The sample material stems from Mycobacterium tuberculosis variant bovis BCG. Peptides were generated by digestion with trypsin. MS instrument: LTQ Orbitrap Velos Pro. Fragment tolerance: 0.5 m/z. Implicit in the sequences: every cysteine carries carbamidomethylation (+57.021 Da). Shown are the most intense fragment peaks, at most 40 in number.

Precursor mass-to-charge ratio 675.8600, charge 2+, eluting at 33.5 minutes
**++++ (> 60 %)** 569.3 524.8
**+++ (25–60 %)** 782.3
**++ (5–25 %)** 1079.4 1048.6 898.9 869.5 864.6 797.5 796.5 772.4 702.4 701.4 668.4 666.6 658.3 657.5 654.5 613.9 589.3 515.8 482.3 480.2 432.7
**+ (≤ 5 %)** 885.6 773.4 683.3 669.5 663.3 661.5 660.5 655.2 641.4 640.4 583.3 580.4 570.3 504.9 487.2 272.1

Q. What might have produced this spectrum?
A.
* (+42.01)-MEPSPVVSPLPR	0.99

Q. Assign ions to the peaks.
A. 524.8 is y_10^2, 569.3 is y_5, 782.3 is b_7, 668.4 is y_6, 589.3 is y_11^2, 864.6 is y_8, 1048.6 is y_10, 515.8 is y_10-H2O^2, 482.3 is y_4, 432.7 is y_8^2, 1079.4 is b_10, 869.5 is b_8, 487.2 is b_4, 669.5 is y_6+i, 570.3 is y_5+i, 272.1 is y_2, 683.3 is b_6

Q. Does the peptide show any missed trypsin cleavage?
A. None present.

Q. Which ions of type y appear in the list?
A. y2, y4, y5, y6, y8, y10 and y11.